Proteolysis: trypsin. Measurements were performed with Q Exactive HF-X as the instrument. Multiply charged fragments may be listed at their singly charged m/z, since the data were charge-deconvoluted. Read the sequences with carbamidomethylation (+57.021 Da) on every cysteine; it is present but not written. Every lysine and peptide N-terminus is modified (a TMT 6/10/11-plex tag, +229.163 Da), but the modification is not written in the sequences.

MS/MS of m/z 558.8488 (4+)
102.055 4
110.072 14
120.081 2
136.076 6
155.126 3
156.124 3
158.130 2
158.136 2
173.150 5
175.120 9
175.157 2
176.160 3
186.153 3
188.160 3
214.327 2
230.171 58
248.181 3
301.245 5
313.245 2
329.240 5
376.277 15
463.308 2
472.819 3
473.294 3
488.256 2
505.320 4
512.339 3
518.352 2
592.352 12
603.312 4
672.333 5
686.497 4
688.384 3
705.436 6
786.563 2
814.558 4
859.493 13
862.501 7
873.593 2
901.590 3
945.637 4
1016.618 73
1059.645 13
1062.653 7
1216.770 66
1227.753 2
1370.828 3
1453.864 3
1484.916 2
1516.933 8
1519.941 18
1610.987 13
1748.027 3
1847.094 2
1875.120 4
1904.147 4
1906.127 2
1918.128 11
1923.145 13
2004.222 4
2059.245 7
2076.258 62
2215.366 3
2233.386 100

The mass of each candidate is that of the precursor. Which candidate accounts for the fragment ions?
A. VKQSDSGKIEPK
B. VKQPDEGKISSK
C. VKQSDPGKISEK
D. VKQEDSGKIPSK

Option C. Matching b and y ions: 8 for A, 6 for B, 11 for C and 6 for D.

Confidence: very high
Marked peaks:
m/z 102.055: E immonium
m/z 230.171: intact tag
m/z 301.245: a1
m/z 329.240: b1
m/z 376.277: y1
m/z 505.320: y2
m/z 512.339: int(PGK)
m/z 592.352: y3
m/z 686.497: b2
m/z 688.384: int(KQSD)
m/z 705.436: y4
m/z 786.563: a3
m/z 814.558: b3
m/z 873.593: a4
m/z 901.590: b4
m/z 1016.618: b5
m/z 1216.770: y7
m/z 1904.147: y11